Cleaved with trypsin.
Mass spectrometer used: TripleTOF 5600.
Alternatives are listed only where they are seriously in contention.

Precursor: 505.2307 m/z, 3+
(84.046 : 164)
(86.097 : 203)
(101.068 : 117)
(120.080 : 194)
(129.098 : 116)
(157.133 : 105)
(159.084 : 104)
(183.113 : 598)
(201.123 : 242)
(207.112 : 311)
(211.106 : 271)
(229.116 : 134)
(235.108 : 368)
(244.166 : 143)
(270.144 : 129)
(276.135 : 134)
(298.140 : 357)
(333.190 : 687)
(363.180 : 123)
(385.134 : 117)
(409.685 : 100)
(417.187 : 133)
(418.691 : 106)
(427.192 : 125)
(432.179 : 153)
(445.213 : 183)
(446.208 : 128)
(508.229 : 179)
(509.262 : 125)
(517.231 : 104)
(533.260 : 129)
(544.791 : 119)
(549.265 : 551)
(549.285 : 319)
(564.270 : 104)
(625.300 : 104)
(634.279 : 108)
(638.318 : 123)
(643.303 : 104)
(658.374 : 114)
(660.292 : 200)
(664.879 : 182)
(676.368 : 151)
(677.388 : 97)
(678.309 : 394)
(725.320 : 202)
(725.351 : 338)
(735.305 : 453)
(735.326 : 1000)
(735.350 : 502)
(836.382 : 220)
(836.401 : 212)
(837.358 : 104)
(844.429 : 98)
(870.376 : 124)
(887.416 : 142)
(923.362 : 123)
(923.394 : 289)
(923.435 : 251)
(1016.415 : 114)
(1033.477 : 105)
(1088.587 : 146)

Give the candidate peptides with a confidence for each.
EVSFQSTGESEWK
Probability: 99%

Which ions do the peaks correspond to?
735.326 → y6
333.190 → y2
549.265 → y4
678.309 → b6
298.140 → b3-H2O
923.394 → y8
211.106 → b2-H2O
201.123 → a2
836.382 → b8
660.292 → b6-H2O
120.080 → immonium F
445.213 → b4-H2O
229.116 → b2
634.279 → y11-H2O++
418.691 → y7++
517.231 → y9-H2O++
409.685 → y7-H2O++

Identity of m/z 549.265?
m/z: 549.265 | Ion: y4 | Description: the last 4 residues (SEWK), charge 1+

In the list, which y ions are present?
y2, y4, y6, y7 and y8.

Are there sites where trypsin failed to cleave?
None present.

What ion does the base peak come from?
m/z 735.326 = y6; the last 6 residues (GESEWK), charge 1+.